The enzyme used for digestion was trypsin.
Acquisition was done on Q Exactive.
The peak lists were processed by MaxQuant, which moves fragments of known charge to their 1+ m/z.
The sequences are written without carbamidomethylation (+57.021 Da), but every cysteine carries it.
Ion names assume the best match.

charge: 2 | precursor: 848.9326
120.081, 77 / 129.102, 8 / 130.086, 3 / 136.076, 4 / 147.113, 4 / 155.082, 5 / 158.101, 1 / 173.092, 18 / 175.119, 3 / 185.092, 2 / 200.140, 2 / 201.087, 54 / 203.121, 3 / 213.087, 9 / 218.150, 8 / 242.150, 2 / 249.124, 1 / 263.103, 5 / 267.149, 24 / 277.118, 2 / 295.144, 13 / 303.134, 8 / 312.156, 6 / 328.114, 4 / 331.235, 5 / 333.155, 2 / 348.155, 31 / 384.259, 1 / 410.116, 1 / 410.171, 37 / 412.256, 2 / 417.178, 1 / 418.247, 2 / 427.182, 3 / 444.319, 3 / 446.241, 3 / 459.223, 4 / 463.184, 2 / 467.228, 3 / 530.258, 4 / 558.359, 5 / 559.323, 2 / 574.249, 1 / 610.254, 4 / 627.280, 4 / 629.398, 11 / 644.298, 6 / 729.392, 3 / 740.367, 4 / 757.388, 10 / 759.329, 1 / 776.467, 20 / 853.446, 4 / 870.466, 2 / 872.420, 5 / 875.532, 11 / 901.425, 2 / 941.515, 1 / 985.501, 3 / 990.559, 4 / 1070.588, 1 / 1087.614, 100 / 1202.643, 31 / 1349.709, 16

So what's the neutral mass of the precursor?
That works out to 1695.851 Da: (m/z − 1.00728) × 2.

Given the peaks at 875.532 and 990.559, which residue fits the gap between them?
A gap of 115.027 fits aspartate (D), residue mass 115.027.

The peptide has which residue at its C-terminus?
Lysine (K).

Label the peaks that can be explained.
y1	147.113
y2	218.150
y3	331.235
y4	444.319
y5	558.359
y6	629.398
y7	776.467
y8	875.532
y9	990.559
y10	1087.614
y11	1202.643
y12	1349.709
b2	201.087
b3	348.155
b5	610.254
y1-H2O	129.102
y1-NH3	130.086
y2-H2O	200.140
y10-NH3	1070.588
a2	173.092
int DP-CO	185.092
int DP	213.087
int EF-CO	249.124
int FD	263.103
int FF-CO	267.149
int EF	277.118
int FF	295.144
int PDV	312.156
int DPD	328.114
int FAN	333.155
int FFD	410.171
int ANLI	412.256
int DPDV	427.182
int FANL	446.241
int PDVF	459.223
int PDVFA	530.258
imm(F)	120.081

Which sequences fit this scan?
AEFFDPDVFANLIAK
Assignment confidence: confident
Other candidates: nothing close

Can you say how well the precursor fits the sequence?
The computed m/z is 848.9327; the error is therefore -0.1 ppm.

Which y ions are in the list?
y1, y2, y3, y4, y5, y6, y7, y8, y9, y10, y11 and y12.

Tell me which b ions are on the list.
b2, b3 and b5.

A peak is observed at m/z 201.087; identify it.
The signal at m/z 201.087 is annotated b2: the first 2 residues (AE), charge 1+.